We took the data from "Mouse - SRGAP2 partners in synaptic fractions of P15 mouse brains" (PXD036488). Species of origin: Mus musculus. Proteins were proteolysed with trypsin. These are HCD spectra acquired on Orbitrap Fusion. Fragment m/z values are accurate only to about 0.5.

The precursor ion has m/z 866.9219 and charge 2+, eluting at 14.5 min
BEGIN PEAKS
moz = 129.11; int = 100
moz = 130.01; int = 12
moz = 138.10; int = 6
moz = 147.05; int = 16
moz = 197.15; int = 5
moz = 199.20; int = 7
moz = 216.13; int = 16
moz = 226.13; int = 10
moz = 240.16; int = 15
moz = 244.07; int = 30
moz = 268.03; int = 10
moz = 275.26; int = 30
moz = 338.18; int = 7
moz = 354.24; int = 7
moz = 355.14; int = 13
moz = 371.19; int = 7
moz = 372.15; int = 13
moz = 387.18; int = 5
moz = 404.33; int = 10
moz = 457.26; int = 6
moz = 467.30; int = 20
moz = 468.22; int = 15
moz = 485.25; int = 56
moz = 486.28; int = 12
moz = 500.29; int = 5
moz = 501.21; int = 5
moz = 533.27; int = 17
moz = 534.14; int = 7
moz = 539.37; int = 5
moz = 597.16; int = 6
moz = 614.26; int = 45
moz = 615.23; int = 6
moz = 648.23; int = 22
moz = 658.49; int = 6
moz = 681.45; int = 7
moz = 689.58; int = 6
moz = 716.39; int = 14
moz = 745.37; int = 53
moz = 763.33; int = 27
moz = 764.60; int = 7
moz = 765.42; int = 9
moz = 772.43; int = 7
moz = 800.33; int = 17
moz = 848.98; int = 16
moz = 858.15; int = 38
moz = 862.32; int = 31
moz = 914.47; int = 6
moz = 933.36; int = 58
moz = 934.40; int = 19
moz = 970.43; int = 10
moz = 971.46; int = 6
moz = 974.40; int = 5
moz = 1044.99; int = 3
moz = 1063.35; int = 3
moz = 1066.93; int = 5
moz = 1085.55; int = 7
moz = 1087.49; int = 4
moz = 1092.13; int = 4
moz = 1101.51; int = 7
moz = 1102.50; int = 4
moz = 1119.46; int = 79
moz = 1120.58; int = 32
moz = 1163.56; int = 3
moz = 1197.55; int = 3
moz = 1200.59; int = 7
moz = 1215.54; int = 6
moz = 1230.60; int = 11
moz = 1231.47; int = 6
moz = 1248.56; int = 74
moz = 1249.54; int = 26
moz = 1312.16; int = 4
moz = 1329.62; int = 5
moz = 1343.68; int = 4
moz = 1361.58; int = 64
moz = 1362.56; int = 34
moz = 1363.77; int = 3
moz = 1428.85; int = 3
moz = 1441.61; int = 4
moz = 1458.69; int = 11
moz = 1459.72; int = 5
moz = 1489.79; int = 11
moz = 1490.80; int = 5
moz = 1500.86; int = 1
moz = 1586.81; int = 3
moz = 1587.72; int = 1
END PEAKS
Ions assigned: 147.05 = y1, 275.26 = y2, 404.33 = y3, 533.27 = y4, 648.23 = y5, 763.33 = y6, 862.32 = y7, 933.36 = y8, 1119.46 = y9, 1248.56 = y10, 1361.58 = y11, 681.45 = y11^2, 1489.79 = y12, 745.37 = y12^2, 244.07 = b2, 372.15 = b3, 485.25 = b4, 614.26 = b5, 800.33 = b6, 970.43 = b8, 1085.55 = b9, 1200.59 = b10, 1329.62 = b11, 1458.69 = b12, 1586.81 = b13, 129.11 = y1-H2O, 387.18 = y3-NH3, 1101.51 = y9-H2O, 1230.60 = y10-H2O, 1343.68 = y11-H2O, 226.13 = b2-H2O, 354.24 = b3-H2O, 355.14 = b3-NH3, 597.16 = b5-NH3, 1441.61 = b12-NH3, 216.13 = a2, 457.26 = a4, 772.43 = a6, 467.30 = b4-H2O or y8^2, 858.15 = parent-H2O^2, 486.28 = b4 iso1, 534.14 = y4 iso1, 615.23 = b5 iso1, 934.40 = y8 iso1, 971.46 = b8 iso1, 1120.58 = y9 iso1, 1249.54 = y10 iso1, 1362.56 = y11 iso1, 1459.72 = b12 iso1, 1490.80 = y12 iso1, 1587.72 = b13 iso1
Putative peptide: NEKLEWAVDDEEKK
P(correct): 0.99
Modifications: none
Bond coverage: 12 of 13
From protein: PH and SEC7 domain-containing protein 3 (Psd3, Q2PFD7)
Protein positions: 722-735
Neutral mass: 1731.829 Da
Residues whose order the peaks leave open: N1-E2